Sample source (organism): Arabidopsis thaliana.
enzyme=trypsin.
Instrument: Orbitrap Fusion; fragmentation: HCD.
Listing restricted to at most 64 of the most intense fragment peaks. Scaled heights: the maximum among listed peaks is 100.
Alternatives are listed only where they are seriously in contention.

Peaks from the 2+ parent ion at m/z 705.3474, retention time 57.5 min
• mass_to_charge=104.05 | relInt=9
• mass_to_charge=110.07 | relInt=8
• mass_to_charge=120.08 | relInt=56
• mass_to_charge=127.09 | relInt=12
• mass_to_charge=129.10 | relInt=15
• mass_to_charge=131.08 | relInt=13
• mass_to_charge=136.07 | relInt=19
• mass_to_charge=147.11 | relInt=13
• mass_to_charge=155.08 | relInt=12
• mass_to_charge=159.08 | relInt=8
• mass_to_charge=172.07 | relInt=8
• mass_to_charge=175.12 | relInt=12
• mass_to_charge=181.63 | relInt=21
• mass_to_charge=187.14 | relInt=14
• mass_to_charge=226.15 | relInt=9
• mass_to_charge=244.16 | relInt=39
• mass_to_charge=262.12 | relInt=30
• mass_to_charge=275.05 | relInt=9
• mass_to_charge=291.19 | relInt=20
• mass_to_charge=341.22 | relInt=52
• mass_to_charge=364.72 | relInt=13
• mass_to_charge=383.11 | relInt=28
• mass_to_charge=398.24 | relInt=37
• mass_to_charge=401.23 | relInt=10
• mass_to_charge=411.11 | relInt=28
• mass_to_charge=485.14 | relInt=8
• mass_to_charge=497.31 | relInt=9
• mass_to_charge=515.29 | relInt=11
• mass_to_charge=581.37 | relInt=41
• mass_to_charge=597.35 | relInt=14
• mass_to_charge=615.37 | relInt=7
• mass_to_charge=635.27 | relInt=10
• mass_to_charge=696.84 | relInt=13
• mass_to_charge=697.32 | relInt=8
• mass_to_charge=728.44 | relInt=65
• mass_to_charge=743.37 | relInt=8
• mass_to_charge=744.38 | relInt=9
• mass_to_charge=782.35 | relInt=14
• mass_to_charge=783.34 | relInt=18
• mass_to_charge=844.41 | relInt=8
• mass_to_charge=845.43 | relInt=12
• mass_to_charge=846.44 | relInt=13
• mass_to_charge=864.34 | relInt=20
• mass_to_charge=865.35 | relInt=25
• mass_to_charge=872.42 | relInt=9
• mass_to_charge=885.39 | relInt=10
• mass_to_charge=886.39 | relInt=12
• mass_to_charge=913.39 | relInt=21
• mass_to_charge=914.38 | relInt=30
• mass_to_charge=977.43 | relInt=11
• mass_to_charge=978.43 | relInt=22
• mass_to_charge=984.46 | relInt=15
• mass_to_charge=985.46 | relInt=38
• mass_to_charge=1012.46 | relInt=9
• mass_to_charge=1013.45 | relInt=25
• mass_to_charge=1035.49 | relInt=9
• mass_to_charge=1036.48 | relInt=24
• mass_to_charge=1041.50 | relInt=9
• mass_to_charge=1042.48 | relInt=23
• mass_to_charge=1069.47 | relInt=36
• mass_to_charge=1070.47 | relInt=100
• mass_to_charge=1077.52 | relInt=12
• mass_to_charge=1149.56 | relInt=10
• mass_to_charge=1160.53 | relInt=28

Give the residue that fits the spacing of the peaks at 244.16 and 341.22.
The peaks are 97.06 apart, matching proline (P) with residue mass 97.05.

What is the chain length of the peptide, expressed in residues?
Peptide length = 12 residues.

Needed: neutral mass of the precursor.
Neutral mass = 2 × (m/z − 1.00728) = 1408.680 Da.

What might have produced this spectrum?
REGYEFMVGPPK (very strong)

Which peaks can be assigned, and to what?
- 120.08: immonium F
- 341.22: y3
- 244.16: y2
- 398.24: y4
- 1069.47: b9
- 913.39: b7
- 136.07: immonium Y
- 984.46: a8
- 129.10: y1-H2O
- 782.35: b6
- 147.11: y1
- 696.84: p-NH3++
- 635.27: b5
- 885.39: a7
- 226.15: y2-H2O
- 497.31: y5
- 1012.46: b8
- 104.05: immonium M

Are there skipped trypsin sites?
Yes; the enzyme missed 1, after R1.

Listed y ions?
y1, y2, y3, y4 and y5.